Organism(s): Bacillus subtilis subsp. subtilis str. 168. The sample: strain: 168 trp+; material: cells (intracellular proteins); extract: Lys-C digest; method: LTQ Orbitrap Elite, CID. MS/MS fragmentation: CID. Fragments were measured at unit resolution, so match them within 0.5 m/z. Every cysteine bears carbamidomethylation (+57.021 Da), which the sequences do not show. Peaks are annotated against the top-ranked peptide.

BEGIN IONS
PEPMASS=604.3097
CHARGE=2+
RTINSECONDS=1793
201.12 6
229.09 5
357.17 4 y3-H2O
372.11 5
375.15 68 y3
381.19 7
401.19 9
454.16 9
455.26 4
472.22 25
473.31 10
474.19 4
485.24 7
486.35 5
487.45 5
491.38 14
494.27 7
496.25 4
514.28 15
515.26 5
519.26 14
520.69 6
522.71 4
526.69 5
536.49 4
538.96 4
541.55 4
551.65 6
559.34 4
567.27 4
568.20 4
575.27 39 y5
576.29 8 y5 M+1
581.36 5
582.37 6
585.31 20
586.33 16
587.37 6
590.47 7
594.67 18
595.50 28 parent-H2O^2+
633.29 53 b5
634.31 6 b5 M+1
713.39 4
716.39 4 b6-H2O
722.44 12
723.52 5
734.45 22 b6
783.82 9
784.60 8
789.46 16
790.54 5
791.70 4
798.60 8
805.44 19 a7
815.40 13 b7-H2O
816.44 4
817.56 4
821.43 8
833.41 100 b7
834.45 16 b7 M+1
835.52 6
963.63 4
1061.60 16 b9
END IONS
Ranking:
  RDVFDTVPMK | high, 98%
Elemental formula: C53H86N14O16S | Theoretical neutral mass: 1206.6067 Da | Precursor error: -1.5 ppm | Matched intensity: 51% | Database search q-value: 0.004 | From protein: Fructose-1,6-bisphosphatase class 2 (glpX, Q03224) | Residues: 41-50 | Organism: Bacillus subtilis | Observed mass: 1206.605 Da | Stretches of unproven order: R1-D5, P8-M9